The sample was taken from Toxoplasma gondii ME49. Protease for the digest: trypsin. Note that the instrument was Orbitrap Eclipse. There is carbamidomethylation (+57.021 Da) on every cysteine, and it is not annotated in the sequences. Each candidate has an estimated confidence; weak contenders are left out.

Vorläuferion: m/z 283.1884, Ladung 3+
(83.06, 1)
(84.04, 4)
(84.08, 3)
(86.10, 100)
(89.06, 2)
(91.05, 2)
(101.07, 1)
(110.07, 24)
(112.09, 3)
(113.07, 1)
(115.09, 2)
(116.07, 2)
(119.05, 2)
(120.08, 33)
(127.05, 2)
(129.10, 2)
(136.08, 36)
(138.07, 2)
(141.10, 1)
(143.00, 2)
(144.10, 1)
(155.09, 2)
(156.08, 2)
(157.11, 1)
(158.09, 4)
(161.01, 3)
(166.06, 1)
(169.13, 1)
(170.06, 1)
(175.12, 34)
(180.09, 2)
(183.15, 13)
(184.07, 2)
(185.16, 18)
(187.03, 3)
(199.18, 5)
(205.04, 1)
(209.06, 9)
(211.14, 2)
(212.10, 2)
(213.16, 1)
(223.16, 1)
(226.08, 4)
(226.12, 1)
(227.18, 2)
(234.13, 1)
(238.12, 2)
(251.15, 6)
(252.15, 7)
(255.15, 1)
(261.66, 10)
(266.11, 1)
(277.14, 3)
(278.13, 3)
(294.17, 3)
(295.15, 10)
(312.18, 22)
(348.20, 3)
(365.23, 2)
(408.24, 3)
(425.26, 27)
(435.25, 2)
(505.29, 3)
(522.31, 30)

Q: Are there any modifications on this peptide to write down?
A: No.

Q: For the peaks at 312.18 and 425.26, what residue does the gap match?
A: Peak-to-peak difference 113.08; matches leucine or isoleucine (L/I), residue mass 113.08.

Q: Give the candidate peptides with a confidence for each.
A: LLVPLHR (confidence 99%)

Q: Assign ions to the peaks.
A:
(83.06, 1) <?>
(84.04, 4) <?>
(84.08, 3) <?>
(86.10, 100) <imm. L/I>
(89.06, 2) <?>
(91.05, 2) <?>
(101.07, 1) <?>
(110.07, 24) <imm. H>
(112.09, 3) <imm. R-NH3>
(113.07, 1) <?>
(115.09, 2) <?>
(116.07, 2) <?>
(119.05, 2) <?>
(120.08, 33) <?>
(127.05, 2) <?>
(129.10, 2) <?>
(136.08, 36) <?>
(138.07, 2) <?>
(141.10, 1) <?>
(143.00, 2) <?>
(144.10, 1) <?>
(155.09, 2) <?>
(156.08, 2) <?>
(157.11, 1) <y(1)-H2O>
(158.09, 4) <y(1)-NH3>
(161.01, 3) <?>
(166.06, 1) <?>
(169.13, 1) <?>
(170.06, 1) <?>
(175.12, 34) <y(1)>
(180.09, 2) <?>
(183.15, 13) <int PL-CO>
(184.07, 2) <?>
(185.16, 18) <int LV-CO>
(187.03, 3) <?>
(199.18, 5) <a(2)>
(205.04, 1) <?>
(209.06, 9) <?>
(211.14, 2) <int PL>
(212.10, 2) <?>
(213.16, 1) <int LV>
(223.16, 1) <int LH-CO>
(226.08, 4) <?>
(226.12, 1) <?>
(227.18, 2) <b(2)>
(234.13, 1) <?>
(238.12, 2) <?>
(251.15, 6) <int LH>
(252.15, 7) <?>
(255.15, 1) <?>
(261.66, 10) <y(4)++>
(266.11, 1) <?>
(277.14, 3) <?>
(278.13, 3) <?>
(294.17, 3) <y(2)-H2O>
(295.15, 10) <y(2)-NH3>
(312.18, 22) <y(2)>
(348.20, 3) <int PLH>
(365.23, 2) <?>
(408.24, 3) <y(3)-NH3>
(425.26, 27) <y(3)>
(435.25, 2) <?>
(505.29, 3) <y(4)-NH3>
(522.31, 30) <y(4)>

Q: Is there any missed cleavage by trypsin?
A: Missed sites: 0.

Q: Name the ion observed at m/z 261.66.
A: For m/z 261.66, the assignment is y(4)++: the last 4 residues (PLHR), charge 2+.

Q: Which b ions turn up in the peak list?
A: b2.

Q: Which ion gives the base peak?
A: Peak at m/z 86.10, assigned imm. L/I: the immonium ion of leucine or isoleucine.